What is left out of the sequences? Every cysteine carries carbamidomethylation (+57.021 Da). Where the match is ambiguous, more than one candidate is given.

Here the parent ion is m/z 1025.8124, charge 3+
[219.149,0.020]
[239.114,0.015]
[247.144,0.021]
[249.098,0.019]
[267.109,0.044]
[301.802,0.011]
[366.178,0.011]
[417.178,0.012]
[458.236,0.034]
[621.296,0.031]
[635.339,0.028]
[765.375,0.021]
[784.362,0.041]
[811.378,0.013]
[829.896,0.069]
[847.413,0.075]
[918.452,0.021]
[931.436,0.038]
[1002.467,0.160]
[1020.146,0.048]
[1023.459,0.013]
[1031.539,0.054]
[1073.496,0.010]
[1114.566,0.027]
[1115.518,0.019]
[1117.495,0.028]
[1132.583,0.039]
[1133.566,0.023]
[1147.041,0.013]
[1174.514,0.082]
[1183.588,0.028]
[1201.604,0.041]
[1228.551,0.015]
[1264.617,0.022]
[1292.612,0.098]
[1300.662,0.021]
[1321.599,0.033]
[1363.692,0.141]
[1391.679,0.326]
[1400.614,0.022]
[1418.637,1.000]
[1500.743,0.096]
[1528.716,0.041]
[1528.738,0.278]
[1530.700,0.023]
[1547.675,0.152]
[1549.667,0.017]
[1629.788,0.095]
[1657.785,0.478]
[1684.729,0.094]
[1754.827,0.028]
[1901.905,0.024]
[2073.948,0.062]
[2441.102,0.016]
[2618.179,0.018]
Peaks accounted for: 219.149 (a2) | 239.114 (internal HE-CO) | 247.144 (b2) | 249.098 (internal HE-H2O) | 267.109 (internal HE) | 366.178 (internal VHE) | 417.178 (internal PFGD) | 458.236 (y4) | 621.296 (y5) | 635.339 (b5) | 784.362 (y6) | 847.413 (b7) | 918.452 (b8) | 931.436 (y7) | 1002.467 (y8) | 1031.539 (b9) | 1114.566 (b10-H2O) | 1117.495 (y9) | 1132.583 (b10) | 1174.514 (y10) | 1264.617 (a11) | 1292.612 (b11) | 1363.692 (a12) | 1391.679 (b12) | 1400.614 (y12-H2O) | 1418.637 (y12) | 1500.743 (a13) | 1528.738 (b13) | 1547.675 (y13) | 1629.788 (a14) | 1657.785 (b14) | 1684.729 (y14) | 1754.827 (b15) | 1901.905 (b16) | 2073.948 (b18) | 2441.102 (y21) | 2618.179 (b22)
Best hit: VFMTRPDALTCVHEPFGDAFYYGPER (confident)
PTMs: only the fixed ones; Molecular formula: C140H199N35O40S2; Calculated monoisotopic mass: 3074.4055 Da; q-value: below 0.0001; Protein match: P-loop containing nucleoside triphosphate hydrolase protein (SMACR_08099, A0A8S8ZKT5); Organism: Sordaria macrospora; Neutral mass: 3074.415 Da; Order not shown by the fragments: V1-F2, M3-R5, P6-D7, G23-R26

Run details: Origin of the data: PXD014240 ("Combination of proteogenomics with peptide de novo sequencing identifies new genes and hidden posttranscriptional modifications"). The analysed material came from Sordaria macrospora. Experimental condition: strain: R19027 (wild type); genotype: wild type; genome: PRJNA391581; material: mycelium; time: 7 days; medium: BMM liquid medium; method: trypsin digestion, pH 8. Digestion was done with trypsin.